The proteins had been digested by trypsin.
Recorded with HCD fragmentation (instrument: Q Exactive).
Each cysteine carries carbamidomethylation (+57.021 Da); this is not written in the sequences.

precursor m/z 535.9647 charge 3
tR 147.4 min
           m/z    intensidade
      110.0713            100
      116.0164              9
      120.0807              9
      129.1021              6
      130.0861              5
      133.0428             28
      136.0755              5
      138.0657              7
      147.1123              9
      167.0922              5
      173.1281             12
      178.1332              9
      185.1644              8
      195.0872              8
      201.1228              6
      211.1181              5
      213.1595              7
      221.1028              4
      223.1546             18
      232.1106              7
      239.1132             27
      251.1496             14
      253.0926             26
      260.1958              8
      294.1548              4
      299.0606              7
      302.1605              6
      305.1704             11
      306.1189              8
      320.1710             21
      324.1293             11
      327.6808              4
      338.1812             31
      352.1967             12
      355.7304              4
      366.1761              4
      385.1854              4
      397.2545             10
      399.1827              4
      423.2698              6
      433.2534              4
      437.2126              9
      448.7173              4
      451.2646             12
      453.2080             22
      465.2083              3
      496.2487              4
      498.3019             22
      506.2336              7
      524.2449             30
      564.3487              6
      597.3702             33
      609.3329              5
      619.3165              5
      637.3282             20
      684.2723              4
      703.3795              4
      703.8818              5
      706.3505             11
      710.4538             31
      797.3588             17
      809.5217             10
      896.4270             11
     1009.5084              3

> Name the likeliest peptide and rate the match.
SLHDALCVLVTHIK, probability 0.99

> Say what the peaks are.
| m/z | ion |
|---|---|
| 110.0713 | Imm-H |
| 597.3702 | y5 |
| 710.4538 | y6 |
| 338.1812 | b3 |
| 524.2449 | b5 |
| 133.0428 | Imm-C(cam) |
| 239.1132 | int TH |
| 253.0926 | int HD |
| 498.3019 | y4 |
| 453.2080 | b4 |
| 320.1710 | b3-H2O |
| 637.3282 | b6 |
| 223.1546 | int LH-CO |
| 797.3588 | b7 |
| 251.1496 | int LH |
| 352.1967 | int THI |
| 173.1281 | a2 |
| 451.2646 | int LVTH |
| 324.1293 | int HDA |
| 896.4270 | b8 |
| 397.2545 | y3 |
| 809.5217 | y7 |
| 147.1123 | y1 |
| 437.2126 | int LHDA |
| 260.1958 | y2 |
| 185.1644 | int VL-CO |
| 213.1595 | int VL |
| 506.2336 | b5-H2O |
| 129.1021 | y1-H2O |
| 201.1228 | b2 |
| 619.3165 | b6-H2O |
| 609.3329 | a6 |
| 703.8818 | y12 2+ 13C |
| 211.1181 | int TH-CO |
| 130.0861 | y1-NH3 |
| 448.7173 | b8 2+ |
| 399.1827 | b7 2+ |
| 366.1761 | int LHD |
| 496.2487 | b9-H2O 2+ |
| 221.1028 | int TH-H2O |
| 703.3795 | y12 2+ |
| 355.7304 | y6 2+ |
| 1009.5084 | b9 |

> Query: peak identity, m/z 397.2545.
Ion: y3. m/z: 397.2545. Corresponds to the last 3 residues (HIK), charge 1+.

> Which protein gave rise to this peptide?
T-complex protein 1 subunit beta (bma-cct-2, A0A0K0IYP3), residues 383 to 396.

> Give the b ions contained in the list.
b2, b3, b4, b5, b6, b7, b8 and b9.